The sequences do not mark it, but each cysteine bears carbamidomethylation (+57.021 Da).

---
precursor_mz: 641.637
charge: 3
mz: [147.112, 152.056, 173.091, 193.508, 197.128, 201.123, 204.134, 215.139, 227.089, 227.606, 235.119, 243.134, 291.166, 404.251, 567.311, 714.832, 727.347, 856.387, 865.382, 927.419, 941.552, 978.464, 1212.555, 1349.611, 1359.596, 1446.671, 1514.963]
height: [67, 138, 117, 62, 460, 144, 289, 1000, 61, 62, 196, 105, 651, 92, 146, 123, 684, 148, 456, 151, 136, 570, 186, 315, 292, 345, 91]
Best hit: ELFSPHGDIAECYLSGK, high
Molecular formula: C85H127N21O28S; Calculated mass: 1921.8880 Da; Intensity explained: 80%; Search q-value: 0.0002; Protein match: RRM domain-containing protein (nono-1, B3GWA1); Location: 134-150; Observed mass: 1921.889 Da; Residues whose order the peaks leave open: E1-L2, F3-S4, G7-I9
Peak labels: y1 = 147.11, y2 = 204.13, y3 = 291.17, y4 = 404.25, y5 = 567.31, y6 = 727.35, y7 = 856.39, y8 = 927.42, y11 = 1212.56, y12 = 1349.61, y13 = 1446.67, b2 = 243.13, y13-H2O^2 = 714.83, b8-H2O = 865.38, b9-H2O = 978.46, a2 = 215.14, internal LS = 201.12, internal PH = 235.12

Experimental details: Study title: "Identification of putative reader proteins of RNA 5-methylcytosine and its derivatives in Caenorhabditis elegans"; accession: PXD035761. Origin (species): Caenorhabditis elegans. Sample conditions: material: whole worm lysate, RNA bait pulldown; time: gravid adult; medium: NGM plates with E. coli HB101. Proteins were proteolysed with trypsin. Spectra were acquired on Q Exactive. Multiply charged fragments may be listed at their singly charged m/z, since the data were charge-deconvoluted.